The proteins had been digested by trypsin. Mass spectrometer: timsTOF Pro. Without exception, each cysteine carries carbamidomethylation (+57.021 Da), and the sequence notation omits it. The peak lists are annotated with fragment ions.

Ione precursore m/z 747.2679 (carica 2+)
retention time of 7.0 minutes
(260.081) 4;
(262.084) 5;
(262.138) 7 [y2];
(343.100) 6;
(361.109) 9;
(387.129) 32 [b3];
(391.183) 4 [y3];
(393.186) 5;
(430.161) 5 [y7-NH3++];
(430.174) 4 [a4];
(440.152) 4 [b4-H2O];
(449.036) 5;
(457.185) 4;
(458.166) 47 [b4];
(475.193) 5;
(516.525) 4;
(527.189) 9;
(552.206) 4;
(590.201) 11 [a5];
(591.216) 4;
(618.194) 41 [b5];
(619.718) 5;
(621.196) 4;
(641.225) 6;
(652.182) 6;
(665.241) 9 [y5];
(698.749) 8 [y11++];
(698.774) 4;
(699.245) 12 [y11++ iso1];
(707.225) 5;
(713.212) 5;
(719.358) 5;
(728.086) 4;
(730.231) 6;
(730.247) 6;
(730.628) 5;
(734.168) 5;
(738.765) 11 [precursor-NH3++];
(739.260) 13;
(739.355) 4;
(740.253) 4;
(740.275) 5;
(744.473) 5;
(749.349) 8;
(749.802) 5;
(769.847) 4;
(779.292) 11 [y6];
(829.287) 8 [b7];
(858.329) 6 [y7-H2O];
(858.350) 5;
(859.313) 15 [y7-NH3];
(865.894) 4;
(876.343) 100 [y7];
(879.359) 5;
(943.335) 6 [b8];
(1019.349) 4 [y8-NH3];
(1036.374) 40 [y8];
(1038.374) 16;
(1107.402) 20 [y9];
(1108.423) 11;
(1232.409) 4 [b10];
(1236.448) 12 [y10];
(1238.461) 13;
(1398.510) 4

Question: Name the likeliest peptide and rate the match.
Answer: PCEACPNNCEDK (confidence 99%)